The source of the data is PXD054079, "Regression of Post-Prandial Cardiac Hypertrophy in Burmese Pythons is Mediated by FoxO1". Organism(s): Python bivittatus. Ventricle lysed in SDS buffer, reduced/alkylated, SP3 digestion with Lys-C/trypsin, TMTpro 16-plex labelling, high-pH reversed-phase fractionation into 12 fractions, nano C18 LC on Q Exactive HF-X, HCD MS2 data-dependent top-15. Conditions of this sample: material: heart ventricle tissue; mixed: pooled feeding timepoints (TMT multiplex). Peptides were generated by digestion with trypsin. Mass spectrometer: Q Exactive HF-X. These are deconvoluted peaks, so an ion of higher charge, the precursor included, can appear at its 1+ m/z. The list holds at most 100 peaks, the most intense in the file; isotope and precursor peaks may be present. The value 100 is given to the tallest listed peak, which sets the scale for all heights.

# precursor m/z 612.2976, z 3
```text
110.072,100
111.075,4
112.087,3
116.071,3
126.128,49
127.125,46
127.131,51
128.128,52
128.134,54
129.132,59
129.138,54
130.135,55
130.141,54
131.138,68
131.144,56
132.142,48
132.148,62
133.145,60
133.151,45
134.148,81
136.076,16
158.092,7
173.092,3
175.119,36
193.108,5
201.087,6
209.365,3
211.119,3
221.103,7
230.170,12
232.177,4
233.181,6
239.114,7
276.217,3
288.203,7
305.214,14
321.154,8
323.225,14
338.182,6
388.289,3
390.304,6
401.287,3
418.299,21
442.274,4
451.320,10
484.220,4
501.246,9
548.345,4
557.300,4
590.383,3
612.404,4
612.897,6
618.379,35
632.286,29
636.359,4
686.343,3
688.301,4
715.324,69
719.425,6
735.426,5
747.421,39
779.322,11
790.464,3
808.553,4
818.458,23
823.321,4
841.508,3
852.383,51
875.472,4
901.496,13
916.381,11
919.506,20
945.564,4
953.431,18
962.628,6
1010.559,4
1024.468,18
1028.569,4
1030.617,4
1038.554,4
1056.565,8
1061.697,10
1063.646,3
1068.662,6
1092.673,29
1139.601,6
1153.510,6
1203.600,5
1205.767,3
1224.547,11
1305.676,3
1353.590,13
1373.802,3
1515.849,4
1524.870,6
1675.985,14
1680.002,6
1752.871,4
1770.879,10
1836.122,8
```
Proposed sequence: [TMTpro]-LEAEATHM[Oxidation]MYYR
Est. probability: 0.99
Chemical formula: C74[13C]7H124N18[15N]2O24S2 | Theoretical neutral mass: 1833.8714 Da | Precursor mass error: -0.3 ppm | Share of listed intensity explained: 86% | Bonds covered: 10 of 11
Matched peaks:
110.072 imm. H
111.075 imm. H M+1
112.087 imm. R-NH3
126.128 tag reporter
127.125 tag reporter
127.131 tag reporter
128.128 tag reporter
128.134 tag reporter
129.132 tag reporter
129.138 tag reporter
130.135 tag reporter
130.141 tag reporter
131.138 tag reporter
131.144 tag reporter
132.142 tag reporter
132.148 tag reporter
133.145 tag reporter
133.151 tag reporter
134.148 tag reporter
136.076 imm. Y
158.092 y1-NH3
173.092 internal-AT
175.119 y1
201.087 internal-EA
211.119 internal-TH-CO
221.103 internal-TH-H2O
239.114 internal-TH
305.214 cleaved tag
321.154 y2-NH3
338.182 y2
390.304 a1
418.299 b1
484.220 y3-NH3
501.246 y3
590.383 a3
618.379 b3
632.286 y4
715.324 y5-CH4SO
719.425 a4
747.421 b4
779.322 y5
790.464 a5
818.458 b5
852.383 y6-CH4SO
901.496 b6-H2O
916.381 y6
919.506 b6
953.431 y7-CH4SO
1024.468 y8-CH4SO
1028.569 a7
1038.554 b7-H2O
1056.565 b7
1139.601 b8-CH4SO
1153.510 y9-CH4SO
1203.600 b8
1224.547 y10-CH4SO
1353.590 y11-CH4SO